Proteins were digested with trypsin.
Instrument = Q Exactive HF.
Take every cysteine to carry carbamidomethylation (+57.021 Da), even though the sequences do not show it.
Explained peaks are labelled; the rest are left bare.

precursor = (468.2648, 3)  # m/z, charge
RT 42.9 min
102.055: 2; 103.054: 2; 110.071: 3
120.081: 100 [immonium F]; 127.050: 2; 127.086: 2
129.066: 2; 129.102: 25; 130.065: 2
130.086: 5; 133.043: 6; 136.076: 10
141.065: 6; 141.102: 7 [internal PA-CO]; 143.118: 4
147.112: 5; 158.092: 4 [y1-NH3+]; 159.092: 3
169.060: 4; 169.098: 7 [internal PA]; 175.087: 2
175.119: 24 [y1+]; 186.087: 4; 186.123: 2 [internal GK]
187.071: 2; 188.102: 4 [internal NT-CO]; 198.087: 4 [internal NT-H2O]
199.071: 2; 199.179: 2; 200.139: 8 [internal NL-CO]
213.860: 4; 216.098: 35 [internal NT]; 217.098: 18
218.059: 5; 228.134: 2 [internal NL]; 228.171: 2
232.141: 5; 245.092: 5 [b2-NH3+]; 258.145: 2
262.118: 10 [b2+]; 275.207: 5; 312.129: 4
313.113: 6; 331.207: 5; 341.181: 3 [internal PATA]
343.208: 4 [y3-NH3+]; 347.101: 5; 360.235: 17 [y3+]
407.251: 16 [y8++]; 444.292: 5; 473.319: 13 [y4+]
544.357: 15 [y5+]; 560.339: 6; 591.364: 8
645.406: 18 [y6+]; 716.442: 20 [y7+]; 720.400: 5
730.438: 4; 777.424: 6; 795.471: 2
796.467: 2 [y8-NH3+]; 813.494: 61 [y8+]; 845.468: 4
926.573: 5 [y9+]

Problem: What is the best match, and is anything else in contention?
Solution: FNTNLPATAIGKR
Confidence: secure
Runners-up: none close

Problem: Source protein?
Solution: Large ribosomal subunit protein eL33 (DPMN_140198, A0A9D4G7Q7), residues 102 to 114; it is shared, with other genes numbering 1.

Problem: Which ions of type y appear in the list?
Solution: y1, y3, y4, y5, y6, y7, y8 and y9.

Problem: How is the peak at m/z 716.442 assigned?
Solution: m/z 716.442, ion y7+, the last 7 residues (ATAIGKR), charge 1+.

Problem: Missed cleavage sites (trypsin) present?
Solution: Yes, 1; the enzyme did not cut after K12.